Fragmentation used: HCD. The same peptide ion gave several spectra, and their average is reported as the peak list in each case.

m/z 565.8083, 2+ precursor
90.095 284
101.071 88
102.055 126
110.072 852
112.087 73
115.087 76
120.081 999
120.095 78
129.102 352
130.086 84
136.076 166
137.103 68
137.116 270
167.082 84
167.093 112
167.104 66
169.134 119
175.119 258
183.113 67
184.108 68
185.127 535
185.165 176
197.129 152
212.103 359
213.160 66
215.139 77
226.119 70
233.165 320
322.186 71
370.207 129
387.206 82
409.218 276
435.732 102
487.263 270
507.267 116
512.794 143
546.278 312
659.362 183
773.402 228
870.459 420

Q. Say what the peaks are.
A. 185.127: y1+ | 322.186: y2+ | 409.218: y3+ | 546.278: y4+ | 659.362: y5+ | 773.402: y6+ | 387.206: y6++ | 870.459: y7+ | 435.732: y7++ | 233.165: a2+ | 184.108: int PN-CO | 212.103: int PN | 110.072: imm. H | 120.081: imm. F

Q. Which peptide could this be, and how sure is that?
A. FLPNLHSHR[Label:13C(6)15N(4)], probability 99%